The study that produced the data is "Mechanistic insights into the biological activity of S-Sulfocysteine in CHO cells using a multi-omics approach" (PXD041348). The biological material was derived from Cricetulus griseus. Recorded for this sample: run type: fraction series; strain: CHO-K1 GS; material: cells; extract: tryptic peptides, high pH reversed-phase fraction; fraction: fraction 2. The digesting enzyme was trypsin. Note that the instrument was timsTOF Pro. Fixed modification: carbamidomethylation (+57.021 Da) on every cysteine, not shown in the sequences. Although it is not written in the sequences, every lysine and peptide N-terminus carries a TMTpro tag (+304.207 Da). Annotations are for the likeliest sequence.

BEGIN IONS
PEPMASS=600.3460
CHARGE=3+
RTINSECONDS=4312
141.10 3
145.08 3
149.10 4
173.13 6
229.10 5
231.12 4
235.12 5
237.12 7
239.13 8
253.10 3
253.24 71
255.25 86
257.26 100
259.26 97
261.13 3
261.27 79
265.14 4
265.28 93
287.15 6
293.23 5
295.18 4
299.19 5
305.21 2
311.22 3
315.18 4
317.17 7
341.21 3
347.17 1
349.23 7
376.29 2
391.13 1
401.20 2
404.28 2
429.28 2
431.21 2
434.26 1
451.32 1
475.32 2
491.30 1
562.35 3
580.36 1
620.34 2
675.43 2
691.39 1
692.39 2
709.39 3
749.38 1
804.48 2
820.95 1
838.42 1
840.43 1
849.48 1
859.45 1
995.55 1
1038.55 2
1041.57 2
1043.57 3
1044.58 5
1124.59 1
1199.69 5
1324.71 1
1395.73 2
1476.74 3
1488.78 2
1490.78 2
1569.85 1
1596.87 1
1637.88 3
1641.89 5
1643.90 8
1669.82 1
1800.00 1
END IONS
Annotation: 305.21 [intact tag]; 347.17 [y3]; 376.29 [a1]; 404.28 [b1]; 475.32 [b2]; 562.35 [b3]; 675.43 [b4]; 804.48 [b5]; 849.48 [y5-NH3]; 995.55 [y6]; 1124.59 [y7]; 1324.71 [y9]; 1395.73 [y10]
Proposed sequence: VASLEESKGDR
Estimated confidence: 90%
Explained intensity: 3%; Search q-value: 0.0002; Observed mass: 1798.016 Da